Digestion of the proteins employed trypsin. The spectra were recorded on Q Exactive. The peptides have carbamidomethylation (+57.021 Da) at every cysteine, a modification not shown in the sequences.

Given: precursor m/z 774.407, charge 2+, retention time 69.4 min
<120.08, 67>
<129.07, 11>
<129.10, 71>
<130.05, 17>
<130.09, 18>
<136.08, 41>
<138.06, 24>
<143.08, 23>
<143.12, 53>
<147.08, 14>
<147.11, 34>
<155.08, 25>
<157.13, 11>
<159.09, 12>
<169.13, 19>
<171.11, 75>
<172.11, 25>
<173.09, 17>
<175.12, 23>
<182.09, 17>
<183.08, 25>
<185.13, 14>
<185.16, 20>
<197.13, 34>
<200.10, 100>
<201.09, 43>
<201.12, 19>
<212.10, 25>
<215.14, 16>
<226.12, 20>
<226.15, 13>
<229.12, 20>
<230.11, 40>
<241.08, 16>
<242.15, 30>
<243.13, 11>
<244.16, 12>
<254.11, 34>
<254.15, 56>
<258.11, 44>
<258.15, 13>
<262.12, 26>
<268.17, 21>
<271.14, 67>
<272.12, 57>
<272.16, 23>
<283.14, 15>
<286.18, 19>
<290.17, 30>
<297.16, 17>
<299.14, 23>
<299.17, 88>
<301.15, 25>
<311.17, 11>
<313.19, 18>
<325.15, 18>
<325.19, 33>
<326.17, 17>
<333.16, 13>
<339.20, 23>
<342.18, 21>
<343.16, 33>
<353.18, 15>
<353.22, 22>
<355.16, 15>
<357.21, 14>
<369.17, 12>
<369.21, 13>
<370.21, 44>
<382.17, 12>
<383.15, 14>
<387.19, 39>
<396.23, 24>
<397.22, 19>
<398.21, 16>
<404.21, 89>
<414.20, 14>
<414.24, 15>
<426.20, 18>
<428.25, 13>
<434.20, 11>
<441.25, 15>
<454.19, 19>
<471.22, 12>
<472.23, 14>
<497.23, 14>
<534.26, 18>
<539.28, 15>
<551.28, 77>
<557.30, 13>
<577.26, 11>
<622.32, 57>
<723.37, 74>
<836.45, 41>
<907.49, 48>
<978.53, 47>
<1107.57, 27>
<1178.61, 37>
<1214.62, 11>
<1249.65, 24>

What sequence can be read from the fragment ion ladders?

The precursor ion at m/z 774.407 carries charge 2+, so its neutral mass is 1546.799 Da.

y series (read from the C-terminus; start 19.018, water plus a proton):
y1 147.11: +128.09 = K
y2 290.17: +143.06 = E(+14.02)
y3 404.21: +114.04 = N
y4 551.28: +147.07 = F
y5 622.32: +71.04 = A
y6 723.37: +101.05 = T
y7 836.45: +113.08 = L/I
y8 907.49: +71.04 = A
y9 978.53: +71.04 = A
y10 1107.57: +129.04 = E
y11 1178.61: +71.04 = A
y12 1249.65: +71.04 = A
Difference between MH+ and the last y ion: 298.16 = an unresolved gap

Series: b; read from: N-terminus; start: a proton (1.007):
b2 171.11: +170.10 = maybe A + V, or G + L/I; order not shown
b3 299.17: +128.06 = Q
b4 370.21: +71.04 = A
b5 441.25: +71.04 = A

Combined: <170.10>QAAEAALTAFNE(+14.02)K. These steps give only the mass of each gap. I and L are not distinguished.

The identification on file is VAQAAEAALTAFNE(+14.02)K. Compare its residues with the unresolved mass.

170.10 Da is VA, whose residues add up to 170.106.
The peptide's calculated mass is 1546.799 Da.

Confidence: high
Peak identities: 404.21: y3+, 299.17: b3+, 551.28: y4+, 171.11: b2+, 723.37: y6+, 129.10: y1-H2O+, 271.14: int. AQA, 120.08: imm. F, 622.32: y5+, 272.12: int. AAE, 143.12: a2+, 907.49: y8+, 978.53: y9+, 370.21: b4+, 836.45: y7+, 387.19: y3-NH3+, 1178.61: y11+, 254.11: int. AAE-H2O, 147.11: y1+, 343.16: int. AAEA, 290.17: y2+, 1107.57: y10+, 1249.65: y12+, 272.16: y2-H2O+, 268.17: int. ALT-H2O, 342.18: int. AQAA, 286.18: int. ALT, 534.26: y4-NH3+, 130.09: y1-NH3+, 353.18: b4-NH3+, 441.25: b5+, 357.21: int. AALT, 333.16: int. AFN, 434.20: int. TAFN